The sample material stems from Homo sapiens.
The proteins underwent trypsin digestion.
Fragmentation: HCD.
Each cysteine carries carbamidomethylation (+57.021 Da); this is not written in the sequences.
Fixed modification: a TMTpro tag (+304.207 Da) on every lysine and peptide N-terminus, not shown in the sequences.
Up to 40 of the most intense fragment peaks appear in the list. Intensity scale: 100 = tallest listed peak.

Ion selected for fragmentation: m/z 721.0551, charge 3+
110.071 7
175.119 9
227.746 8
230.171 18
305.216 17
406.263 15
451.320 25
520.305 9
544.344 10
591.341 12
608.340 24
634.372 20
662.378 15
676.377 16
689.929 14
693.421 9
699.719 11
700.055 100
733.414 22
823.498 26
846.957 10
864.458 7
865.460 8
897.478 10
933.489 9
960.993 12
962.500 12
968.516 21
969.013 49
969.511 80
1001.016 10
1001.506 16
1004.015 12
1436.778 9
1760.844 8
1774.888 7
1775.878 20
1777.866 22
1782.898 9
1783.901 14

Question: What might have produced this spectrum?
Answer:
1. TNAAAMNM(ox)GRPFQK: 95%

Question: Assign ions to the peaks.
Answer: {"whole tag": 305.216, "b1": 406.263, "y1": 451.320, "b2": 520.305, "b3": 591.341, "b4": 662.378, "precursor-CH4SO 3+": 699.719, "b5": 733.414, "y4": 823.498, "b6": 864.458, "b6 iso1": 865.460}

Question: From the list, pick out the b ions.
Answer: b1, b2, b3, b4, b5 and b6.

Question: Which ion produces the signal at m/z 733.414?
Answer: m/z 733.414 is b5: the first 5 residues (TNAAA), charge 1+.

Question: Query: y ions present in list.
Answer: y1 and y4.